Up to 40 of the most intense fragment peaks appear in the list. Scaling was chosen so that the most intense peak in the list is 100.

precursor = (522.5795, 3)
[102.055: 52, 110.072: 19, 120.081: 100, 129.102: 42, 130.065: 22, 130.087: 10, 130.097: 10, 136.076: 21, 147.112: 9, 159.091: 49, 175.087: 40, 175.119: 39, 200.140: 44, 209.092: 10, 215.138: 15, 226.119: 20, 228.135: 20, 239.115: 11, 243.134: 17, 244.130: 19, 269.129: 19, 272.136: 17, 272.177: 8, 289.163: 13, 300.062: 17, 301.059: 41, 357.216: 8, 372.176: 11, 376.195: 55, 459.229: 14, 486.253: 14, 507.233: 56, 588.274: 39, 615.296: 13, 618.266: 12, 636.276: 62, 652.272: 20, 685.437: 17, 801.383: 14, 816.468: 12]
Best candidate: DKLEEW(+15.99)IEMSNR
Posterior probability: 50%
Other candidates: DKLEEWIEM(+15.99)SNR, 50%
Positional isomers that this scan does not fully resolve.
Protein: General stress protein 13 (yugI, P80870)
Residues: 113-124
Organism: Bacillus subtilis
Neutral mass: 1564.717 Da
Peaks accounted for under the best match:
* 175.119 = y1 +R
* 289.163 = y2 +N
* 376.195 = y3 +S
* 507.233 = y4 +M
* 636.276 = y5 +E
* 244.130 = b2 +DK
* 357.216 = b3 +L
* 486.253 = b4 +E
* 615.296 = b5 +E
* 272.136 = y2-NH3
* 618.266 = y5-H2O
* 226.119 = b2-H2O
* 372.176 = internal LEE
* 102.055 = imm E
* 159.091 = imm W

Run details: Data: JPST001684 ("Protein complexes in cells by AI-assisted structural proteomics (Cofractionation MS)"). Source organism: Bacillus subtilis subsp. subtilis str. 168. Recorded for this sample: strain: 168. Protein cleavage by trypsin. Which instrument? Q Exactive.